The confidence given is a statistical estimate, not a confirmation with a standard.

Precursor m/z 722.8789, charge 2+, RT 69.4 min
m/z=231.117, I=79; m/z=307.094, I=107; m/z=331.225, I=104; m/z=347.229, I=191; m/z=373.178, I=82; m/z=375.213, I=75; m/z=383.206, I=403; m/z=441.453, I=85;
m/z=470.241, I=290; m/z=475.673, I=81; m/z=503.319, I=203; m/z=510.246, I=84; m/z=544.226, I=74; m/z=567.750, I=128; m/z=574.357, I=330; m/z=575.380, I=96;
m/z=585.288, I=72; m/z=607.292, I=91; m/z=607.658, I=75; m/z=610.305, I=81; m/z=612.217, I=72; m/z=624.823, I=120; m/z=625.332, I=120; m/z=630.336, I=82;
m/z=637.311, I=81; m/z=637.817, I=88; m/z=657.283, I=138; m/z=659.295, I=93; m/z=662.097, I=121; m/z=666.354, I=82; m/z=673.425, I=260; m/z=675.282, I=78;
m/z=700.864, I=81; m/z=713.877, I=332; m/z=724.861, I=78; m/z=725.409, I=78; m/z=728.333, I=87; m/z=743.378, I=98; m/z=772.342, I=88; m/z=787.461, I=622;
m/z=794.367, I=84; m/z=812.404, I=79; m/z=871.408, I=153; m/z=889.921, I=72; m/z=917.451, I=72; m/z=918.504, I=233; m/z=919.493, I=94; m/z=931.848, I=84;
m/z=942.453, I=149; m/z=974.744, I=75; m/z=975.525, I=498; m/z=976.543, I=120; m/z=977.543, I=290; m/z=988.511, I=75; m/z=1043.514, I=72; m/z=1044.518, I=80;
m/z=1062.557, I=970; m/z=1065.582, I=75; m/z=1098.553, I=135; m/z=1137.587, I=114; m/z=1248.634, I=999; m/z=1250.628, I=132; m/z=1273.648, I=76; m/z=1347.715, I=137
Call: PVWSGMNVAGVSLK
Confidence in the match: very high
Not ruled out: none
Mods: none
Formula: C65H105N17O18S
Theoretical neutral mass: 1443.7544 Da
Intensity explained: 59%
Backbone bonds with an ion: 10 of 13
Taxon: Homo sapiens
Observed mass: 1443.743 Da
Termini: one end was not made by the enzyme
Stretches of unproven order: G10-V11, S12-K14
Annotated peaks: 347.23 y3, 503.32 y5, 574.36 y6, 673.43 y7, 787.46 y8, 918.50 y9, 975.53 y10, 1062.56 y11, 1248.63 y12, 624.82 y12²⁺, 1347.72 y13, 383.21 b3, 470.24 b4, 772.34 b7, 871.41 b8, 942.45 b9, 1098.55 b11, 713.88 prec-H2O²⁺

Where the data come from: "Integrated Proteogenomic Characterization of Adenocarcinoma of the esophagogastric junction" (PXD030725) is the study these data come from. Biological source: Homo sapiens. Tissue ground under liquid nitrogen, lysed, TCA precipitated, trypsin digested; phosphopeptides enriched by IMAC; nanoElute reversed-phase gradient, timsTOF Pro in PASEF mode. The sample: material: esophagogastric junction tissue. The peptides result from digestion with trypsin.